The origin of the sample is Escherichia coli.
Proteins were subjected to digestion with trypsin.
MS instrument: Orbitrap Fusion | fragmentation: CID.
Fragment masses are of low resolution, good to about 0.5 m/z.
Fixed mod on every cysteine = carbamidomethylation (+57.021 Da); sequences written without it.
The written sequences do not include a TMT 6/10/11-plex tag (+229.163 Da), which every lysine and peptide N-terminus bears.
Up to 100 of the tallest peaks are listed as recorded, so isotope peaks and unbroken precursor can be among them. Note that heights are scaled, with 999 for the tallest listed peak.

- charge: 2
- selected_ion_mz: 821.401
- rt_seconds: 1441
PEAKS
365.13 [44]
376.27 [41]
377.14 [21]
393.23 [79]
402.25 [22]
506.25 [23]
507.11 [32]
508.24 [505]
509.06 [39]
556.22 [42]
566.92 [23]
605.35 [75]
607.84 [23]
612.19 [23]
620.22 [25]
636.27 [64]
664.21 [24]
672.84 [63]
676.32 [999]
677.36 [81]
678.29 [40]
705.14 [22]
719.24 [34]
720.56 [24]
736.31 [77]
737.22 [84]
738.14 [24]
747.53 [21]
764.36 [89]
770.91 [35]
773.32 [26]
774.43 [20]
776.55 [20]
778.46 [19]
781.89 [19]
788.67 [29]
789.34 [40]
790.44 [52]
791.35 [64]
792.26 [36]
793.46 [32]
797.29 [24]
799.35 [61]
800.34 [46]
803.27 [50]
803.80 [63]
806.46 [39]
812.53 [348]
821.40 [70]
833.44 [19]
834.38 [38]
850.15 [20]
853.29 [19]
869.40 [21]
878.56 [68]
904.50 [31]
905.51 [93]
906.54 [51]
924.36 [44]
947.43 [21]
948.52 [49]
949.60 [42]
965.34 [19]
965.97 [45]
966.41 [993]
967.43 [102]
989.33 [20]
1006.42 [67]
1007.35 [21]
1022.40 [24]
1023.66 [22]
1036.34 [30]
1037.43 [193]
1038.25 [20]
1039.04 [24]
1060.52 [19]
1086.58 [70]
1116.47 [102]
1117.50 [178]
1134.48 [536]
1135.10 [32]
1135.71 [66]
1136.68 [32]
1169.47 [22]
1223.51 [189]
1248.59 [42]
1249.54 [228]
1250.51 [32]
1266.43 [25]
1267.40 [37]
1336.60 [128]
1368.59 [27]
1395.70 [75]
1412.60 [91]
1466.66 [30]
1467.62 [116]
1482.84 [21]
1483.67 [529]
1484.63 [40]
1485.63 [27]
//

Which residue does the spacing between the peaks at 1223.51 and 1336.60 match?
Taking the difference yields 113.09, in agreement with leucine or isoleucine (L/I), residue mass 113.08.

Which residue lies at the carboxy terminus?
Arginine [R].

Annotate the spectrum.
y_4 = 605.35 | y_5 +A = 676.32 | y_6 +D = 791.35 | y_8 +QS = 1006.42 | y_9 +Q = 1134.48 | y_10 +D = 1249.54 | b_1 +Y = 393.23 | b_2 +D = 508.24 | b_3 +Q = 636.27 | b_4 +Q = 764.36 | b_6 +SD = 966.41 | b_7 +A = 1037.43 | b_8 +W = 1223.51 | b_9 +I = 1336.60 | b_10 +M = 1467.62 | y_3-17 = 402.25 | y_6-18 = 773.32 | y_9-18 = 1116.47 | y_9-17 = 1117.50 | b_5-18 = 833.44 | b_5-17 = 834.38 | a_1 = 365.13 | a_4 = 736.31 | precursor-18^2 = 812.53 | b_2 13C = 509.06 | y_5 13C = 677.36 | y_6 13C = 792.26 | b_6 13C = 967.43 | y_8 13C = 1007.35 | b_7 13C = 1038.25 | y_10 13C = 1250.51

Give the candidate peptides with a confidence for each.
  YDQQSDAWIMR (99%)

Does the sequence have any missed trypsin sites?
The peptide contains none.

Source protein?
Uncharacterized protein YebV (yebV, P64503), residues 66 to 76.